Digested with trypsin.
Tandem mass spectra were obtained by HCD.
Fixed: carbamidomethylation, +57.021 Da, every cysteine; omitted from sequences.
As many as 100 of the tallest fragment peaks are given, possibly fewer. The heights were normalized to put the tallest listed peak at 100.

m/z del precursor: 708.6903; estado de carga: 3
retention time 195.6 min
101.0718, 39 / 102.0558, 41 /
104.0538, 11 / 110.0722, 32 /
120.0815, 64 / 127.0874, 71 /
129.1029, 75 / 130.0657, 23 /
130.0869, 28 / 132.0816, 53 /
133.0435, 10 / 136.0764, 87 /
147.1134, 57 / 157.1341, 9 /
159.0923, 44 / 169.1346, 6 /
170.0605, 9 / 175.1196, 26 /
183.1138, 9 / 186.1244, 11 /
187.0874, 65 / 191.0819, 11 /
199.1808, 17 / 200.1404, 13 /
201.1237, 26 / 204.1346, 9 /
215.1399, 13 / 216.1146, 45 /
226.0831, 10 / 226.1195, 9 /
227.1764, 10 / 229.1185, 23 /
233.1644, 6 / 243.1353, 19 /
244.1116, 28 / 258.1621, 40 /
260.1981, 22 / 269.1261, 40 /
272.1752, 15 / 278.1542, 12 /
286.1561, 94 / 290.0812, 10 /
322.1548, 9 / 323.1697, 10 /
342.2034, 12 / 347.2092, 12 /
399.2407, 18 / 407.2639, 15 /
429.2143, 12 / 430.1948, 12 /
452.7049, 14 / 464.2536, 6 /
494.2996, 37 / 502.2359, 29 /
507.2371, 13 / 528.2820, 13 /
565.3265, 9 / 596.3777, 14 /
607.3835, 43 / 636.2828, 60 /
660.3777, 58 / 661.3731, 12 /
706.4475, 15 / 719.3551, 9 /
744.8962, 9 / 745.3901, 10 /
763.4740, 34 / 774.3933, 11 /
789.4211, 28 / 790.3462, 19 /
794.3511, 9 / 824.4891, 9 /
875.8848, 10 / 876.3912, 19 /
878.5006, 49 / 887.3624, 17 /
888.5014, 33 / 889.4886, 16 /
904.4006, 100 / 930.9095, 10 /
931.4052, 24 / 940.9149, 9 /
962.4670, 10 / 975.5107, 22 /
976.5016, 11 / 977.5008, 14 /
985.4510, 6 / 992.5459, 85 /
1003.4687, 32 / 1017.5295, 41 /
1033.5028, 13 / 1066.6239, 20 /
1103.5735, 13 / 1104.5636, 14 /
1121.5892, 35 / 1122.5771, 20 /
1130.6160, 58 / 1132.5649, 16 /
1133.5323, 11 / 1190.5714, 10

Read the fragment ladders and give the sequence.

Neutral precursor mass: 2123.049 Da, from m/z 708.6903 at charge 3+.

y fragments, read from the C-terminus, starting with one water and one proton (19.018):
y1 147.1134: +128.0956 = K
y2 260.1981: +113.0847 = L/I
y3 407.2639: +147.0658 = F
y4 494.2996: +87.0357 = S
y5 607.3835: +113.0839 = L/I
y6 706.4475: +99.0640 = V
y7 763.4740: +57.0265 = G
y8 878.5006: +115.0266 = maybe D
y9 992.5459: +114.0453 = N
y10 1121.5892: +129.0433 = E
Last y ion to MH+: 1002.47 = a gap (residues unknown)

b series, reading in from the N-terminus, initial value a proton (1.007):
b2 200.1404: +199.1331 = a gap that fits A + K (order open)
b3 347.2092: +147.0688 = F
b4 507.2371: +160.0279 = C(+57.02)
b5 636.2828: +129.0457 = E
b 904.4006: +268.1178 = a gap that fits H + M (order open)
b 1003.4687: +99.0681 = V

Reading, N- to C-terminus: <199.1331>FCE<268.1178>VEN<115.0266>GVLSFLK (unresolved stretches are given as masses). Read L as L or I.

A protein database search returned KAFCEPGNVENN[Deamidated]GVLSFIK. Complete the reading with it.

KA accounts for the 199.1331 gap (calc. 199.132).
PGN accounts for the 268.1178 gap (calc. 268.117).
N[Deamidated] accounts for the 115.0266 gap (calc. 115.027).
Whole peptide: calculated 2123.036 Da, measured 2123.049.

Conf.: near certain
Explained peaks:
  904.4006 b8
  992.5459 y9
  129.1029 y1-H2O
  120.0815 imm. F
  636.2828 b5
  147.1134 y1
  878.5006 y8
  607.3835 y5
  102.0558 imm. E
  269.1261 internal PGN
  494.2996 y4
  1121.5892 y10
  763.4740 y7
  1003.4687 b9
  502.2359 b9 2+
  130.0869 y1-NH3
  975.5107 y9-NH3
  260.1981 y2
  407.2639 y3
  706.4475 y6
  452.7049 b8 2+
  1104.5636 y10-NH3
  507.2371 b4
  1103.5735 y10-H2O
  200.1404 b2
  347.2092 b3
  133.0435 imm. C(cam)
  744.8962 y14 2+
  204.1346 y3 2+
  183.1138 b2-NH3
  985.4510 b9-H2O